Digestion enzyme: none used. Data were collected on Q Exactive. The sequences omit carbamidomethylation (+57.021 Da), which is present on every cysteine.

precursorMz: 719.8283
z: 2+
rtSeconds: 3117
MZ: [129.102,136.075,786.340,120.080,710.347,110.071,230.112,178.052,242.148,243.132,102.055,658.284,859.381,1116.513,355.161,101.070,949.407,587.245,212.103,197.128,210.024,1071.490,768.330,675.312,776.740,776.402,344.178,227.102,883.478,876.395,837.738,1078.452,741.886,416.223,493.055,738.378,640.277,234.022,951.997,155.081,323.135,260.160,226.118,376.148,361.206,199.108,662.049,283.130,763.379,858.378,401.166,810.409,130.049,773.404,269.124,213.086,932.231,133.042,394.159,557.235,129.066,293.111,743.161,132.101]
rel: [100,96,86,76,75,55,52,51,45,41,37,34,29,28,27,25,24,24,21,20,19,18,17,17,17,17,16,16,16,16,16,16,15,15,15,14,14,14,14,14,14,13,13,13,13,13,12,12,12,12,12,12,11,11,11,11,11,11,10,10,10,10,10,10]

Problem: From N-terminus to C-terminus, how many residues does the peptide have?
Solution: Peptide length = 12 residues.

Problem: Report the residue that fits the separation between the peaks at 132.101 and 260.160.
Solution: The residue mass of glutamine (Q) is 128.059, which matches the gap of 128.059.

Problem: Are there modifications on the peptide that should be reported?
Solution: No, none.

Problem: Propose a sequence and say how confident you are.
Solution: TPEQMAQYETQL
Est. probability: 99%

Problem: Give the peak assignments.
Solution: 101.070: imm Q, 102.055: imm E, 132.101: y1, 136.075: imm Y, 199.108: b2, 242.148: y2-H2O, 243.132: y2-NH3, 260.160: y2, 344.178: y3-NH3, 355.161: PEQ internal, 361.206: y3, 376.148: YET-H2O internal, 394.159: YET internal, 557.235: PEQMA internal, 587.245: b5, 640.277: b6-H2O, 658.284: b6, 768.330: b7-H2O, 786.340: b7, 949.407: b8, 1078.452: b9

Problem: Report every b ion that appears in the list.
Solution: b2, b5, b6, b7, b8 and b9.

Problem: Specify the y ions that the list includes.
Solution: y1, y2 and y3.